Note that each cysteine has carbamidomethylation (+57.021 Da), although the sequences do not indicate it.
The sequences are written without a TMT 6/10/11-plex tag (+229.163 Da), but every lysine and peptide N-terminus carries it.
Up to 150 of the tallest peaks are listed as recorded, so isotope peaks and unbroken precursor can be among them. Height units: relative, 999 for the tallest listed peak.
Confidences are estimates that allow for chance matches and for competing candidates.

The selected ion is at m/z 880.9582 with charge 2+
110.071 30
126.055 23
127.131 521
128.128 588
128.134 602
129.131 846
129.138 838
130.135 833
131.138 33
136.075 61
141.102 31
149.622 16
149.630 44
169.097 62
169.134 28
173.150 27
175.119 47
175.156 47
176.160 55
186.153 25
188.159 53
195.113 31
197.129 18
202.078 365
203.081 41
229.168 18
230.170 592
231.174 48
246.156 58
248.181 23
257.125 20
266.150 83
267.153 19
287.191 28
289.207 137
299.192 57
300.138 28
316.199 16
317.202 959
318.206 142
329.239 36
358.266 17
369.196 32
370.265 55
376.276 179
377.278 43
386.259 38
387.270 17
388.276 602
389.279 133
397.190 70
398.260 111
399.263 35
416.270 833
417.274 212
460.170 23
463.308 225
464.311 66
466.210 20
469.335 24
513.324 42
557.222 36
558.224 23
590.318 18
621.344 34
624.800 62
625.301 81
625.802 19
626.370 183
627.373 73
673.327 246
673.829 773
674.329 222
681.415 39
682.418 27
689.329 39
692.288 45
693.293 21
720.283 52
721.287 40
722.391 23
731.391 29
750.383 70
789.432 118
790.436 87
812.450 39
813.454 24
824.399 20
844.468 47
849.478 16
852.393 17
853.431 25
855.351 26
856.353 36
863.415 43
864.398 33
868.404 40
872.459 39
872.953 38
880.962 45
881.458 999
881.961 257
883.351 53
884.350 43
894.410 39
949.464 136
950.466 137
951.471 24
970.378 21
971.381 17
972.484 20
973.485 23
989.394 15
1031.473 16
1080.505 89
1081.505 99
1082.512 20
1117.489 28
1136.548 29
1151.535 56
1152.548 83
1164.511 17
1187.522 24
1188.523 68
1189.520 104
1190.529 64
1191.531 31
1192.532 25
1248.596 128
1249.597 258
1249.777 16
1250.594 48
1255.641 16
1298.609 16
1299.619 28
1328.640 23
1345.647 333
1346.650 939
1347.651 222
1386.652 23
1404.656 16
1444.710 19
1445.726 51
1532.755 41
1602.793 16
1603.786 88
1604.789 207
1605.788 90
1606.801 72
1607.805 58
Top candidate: SVPPAMCYYSK
Confidence: high
Modifications: only the fixed ones
Formula: C74[13C]8H127N15[15N]2O21S2
Calculated monoisotopic mass: 1759.9043 Da
Error: -1.4 ppm
Share of listed intensity explained: 62%
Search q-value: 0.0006
Precursor neutral mass: 1759.902 Da
Order not fixed by the main ion series: none
Labelled peaks: 376.276 y1 | 463.308 y2 | 626.370 y3 | 789.432 y4 | 949.464 y5 | 1080.505 y6 | 1151.535 y7 | 1248.596 y8 | 624.800 y8(2+) | 1345.647 y9 | 673.327 y9(2+) | 1444.710 y10 | 317.202 b1 | 416.270 b2 | 513.324 b3 | 681.415 b5 | 812.450 b6 | 972.484 b7 | 1298.609 b9 | 358.266 y1-H2O | 398.260 b2-H2O | 289.207 a1 | 388.276 a2 | 880.962 precursor(2+) | 141.102 int(PA-CO) | 169.097 int(PA) | 169.134 int(VP-CO) | 195.113 int(PP) | 197.129 int(VP) | 266.150 int(PPA) | 300.138 int(PAM) | 397.190 int(PPAM) | 460.170 int(PAMC) | 557.222 int(PPAMC) | 720.283 int(PPAMCY) | 136.075 imm Y | 230.170 intact tag | 127.131 reporter | 128.128 reporter | 128.134 reporter | 129.131 reporter | 129.138 reporter | 130.135 reporter | 131.138 reporter | 231.174 intact tag+i | 267.153 int(PPA)+i | 318.206 b1+i | 377.278 y1+i | 389.279 a2+i | 399.263 b2-H2O+i | 417.274 b2+i | 464.311 y2+i | 558.224 int(PPAMC)+i | 625.301 y8(2+)+i | 625.802 y8(2+)+2i | 627.373 y3+i | 682.418 b5+i | 721.287 int(PPAMCY)+i | 790.436 y4+i | 813.454 b6+i | 950.466 y5+i | 951.471 y5+2i | 973.485 b7+i | 1081.505 y6+i | 1082.512 y6+2i

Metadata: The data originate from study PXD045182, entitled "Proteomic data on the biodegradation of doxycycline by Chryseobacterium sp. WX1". The sample is from Chryseobacterium sp. P567. A doxycycline-degrading bacterium, Chryseobacterium sp. WX1, was studied to understand the molecular basis of doxycycline degradation. Cells were grown in triplicate in degradation medium with or without doxycycline (50 mg/L) for 24 h, and proteomes were compared by TMT-labelled quantitative proteomics, with the pooled TMT sample fractionated into 14 runs. The sample: strain: WX1; material: cells; time: 24 h; medium: doxycycline degradation medium. Protease for the digest: trypsin. Acquisition: HCD on Orbitrap Exploris 480.